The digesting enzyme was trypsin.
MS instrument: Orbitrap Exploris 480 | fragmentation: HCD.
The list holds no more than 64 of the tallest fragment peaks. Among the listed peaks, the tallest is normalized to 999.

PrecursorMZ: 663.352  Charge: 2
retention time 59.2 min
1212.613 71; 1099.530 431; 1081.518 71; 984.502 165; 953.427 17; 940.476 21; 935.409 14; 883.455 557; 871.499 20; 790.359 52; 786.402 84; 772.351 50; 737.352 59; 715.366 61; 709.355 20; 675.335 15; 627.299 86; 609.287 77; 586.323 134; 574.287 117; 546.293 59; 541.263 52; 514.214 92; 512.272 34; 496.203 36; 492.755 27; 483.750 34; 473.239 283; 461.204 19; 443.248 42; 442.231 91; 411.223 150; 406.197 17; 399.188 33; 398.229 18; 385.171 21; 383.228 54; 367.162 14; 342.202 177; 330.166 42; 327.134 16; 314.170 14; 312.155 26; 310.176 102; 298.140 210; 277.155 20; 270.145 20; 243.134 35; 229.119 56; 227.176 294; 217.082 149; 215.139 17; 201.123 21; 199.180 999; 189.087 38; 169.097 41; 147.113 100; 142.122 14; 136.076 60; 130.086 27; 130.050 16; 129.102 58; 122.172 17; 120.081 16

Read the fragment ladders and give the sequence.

Precursor record: m/z 663.352 | charge 2+ | neutral mass 1324.689 Da.

The y series goes from the C-terminus, and its starting value is water plus a proton (19.018):
y1 147.113: +128.095 = K
y2 310.176: +163.063 = Y
y3 473.239: +163.063 = Y
y4 586.323: +113.084 = L/I
y5 715.366: +129.043 = E
y6 786.402: +71.036 = A
y7 883.455: +97.053 = P
y8 984.502: +101.047 = T
y9 1099.530: +115.028 = D
y10 1212.613: +113.083 = L/I
MH+ - last y ion: 113.08 = L/I

The b-ion series, read from the N-terminus, with a start of 1.007 (one proton):
b2 227.176: +226.169 = perhaps L/I + L/I
b3 342.202: +115.026 = D
b4 443.248: +101.046 = T

The sequence assigned to this spectrum is LLDTPAEIYYK, and its computed mass is 1324.691 Da. The mass differences alone cannot distinguish L from I.

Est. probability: 99%
Annotation:
  129.10 y1-H2O
  130.09 y1-NH3
  136.08 imm Y
  147.11 y1
  169.10 int. PA
  189.09 int. DT-CO
  199.18 a2
  201.12 int. LD-CO
  215.14 int. EI-CO
  217.08 int. DT
  227.18 b2
  229.12 int. LD
  243.13 int. EI
  270.15 int. TPA
  277.16 int. IY
  298.14 int. PAE
  310.18 y2
  312.16 int. LDT-H2O
  314.17 int. AEI
  327.13 int. YY
  330.17 int. LDT
  342.20 b3
  385.17 int. DTPA
  399.19 int. TPAE
  406.20 int. EIY
  411.22 int. PAEI
  442.23 y7^2
  443.25 b4
  473.24 y3
  483.75 y8-H2O^2
  492.76 y8^2
  541.26 y9-H2O^2
  574.29 int. PAEIY
  586.32 y4
  715.37 y5
  737.35 int. PAEIYY
  786.40 y6
  883.46 y7
  984.50 y8
  1081.52 y9-H2O
  1099.53 y9
  1212.61 y10